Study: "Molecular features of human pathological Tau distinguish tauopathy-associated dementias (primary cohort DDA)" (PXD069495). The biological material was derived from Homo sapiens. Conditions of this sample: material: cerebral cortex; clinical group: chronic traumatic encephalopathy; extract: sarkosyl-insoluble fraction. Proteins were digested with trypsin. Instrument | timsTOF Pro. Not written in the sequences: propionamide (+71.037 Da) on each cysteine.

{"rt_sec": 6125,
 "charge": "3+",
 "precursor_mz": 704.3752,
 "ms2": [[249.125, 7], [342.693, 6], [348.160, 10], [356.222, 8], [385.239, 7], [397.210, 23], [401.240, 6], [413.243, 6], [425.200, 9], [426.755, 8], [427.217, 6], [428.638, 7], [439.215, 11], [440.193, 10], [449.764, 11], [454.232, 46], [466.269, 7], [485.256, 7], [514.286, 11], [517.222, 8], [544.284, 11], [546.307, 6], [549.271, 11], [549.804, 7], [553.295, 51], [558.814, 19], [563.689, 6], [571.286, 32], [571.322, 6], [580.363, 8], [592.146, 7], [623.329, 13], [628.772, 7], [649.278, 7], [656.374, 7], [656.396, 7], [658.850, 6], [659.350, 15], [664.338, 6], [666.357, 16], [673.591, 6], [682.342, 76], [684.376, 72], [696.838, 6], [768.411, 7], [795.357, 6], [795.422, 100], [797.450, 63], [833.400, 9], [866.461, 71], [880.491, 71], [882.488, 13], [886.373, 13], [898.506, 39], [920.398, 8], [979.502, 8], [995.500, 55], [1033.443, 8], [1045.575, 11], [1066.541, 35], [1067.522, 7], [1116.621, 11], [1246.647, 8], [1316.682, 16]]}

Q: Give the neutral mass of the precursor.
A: That works out to 2110.104 Da: (m/z − 1.00728) × 3.

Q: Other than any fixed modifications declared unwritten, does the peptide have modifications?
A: No modifications to list.

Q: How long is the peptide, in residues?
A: A total of 19 residues.

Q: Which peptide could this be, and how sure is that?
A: IPVSCLITFAEALEVGYSK (prob. 98%)

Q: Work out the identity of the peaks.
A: 249.125 [TF internal]; 397.210 [y3]; 413.243 [ALEV internal]; 454.232 [y4]; 553.295 [y5]; 571.286 [b5]; 664.338 [y6-18]; 666.357 [b6-18]; 682.342 [y6]; 684.376 [b6]; 795.422 [y7]; 797.450 [b7]; 866.461 [y8]; 880.491 [b8-18]; 898.506 [b8]; 995.500 [y9]; 1045.575 [b9]; 1066.541 [y10]; 1116.621 [b10]; 1316.682 [b12]

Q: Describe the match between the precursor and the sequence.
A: Calc. m/z 704.3746, error +0.8 ppm.

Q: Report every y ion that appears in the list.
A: y3, y4, y5, y6, y7, y8, y9 and y10.

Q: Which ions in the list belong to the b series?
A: b5, b6, b7, b8, b9, b10 and b12.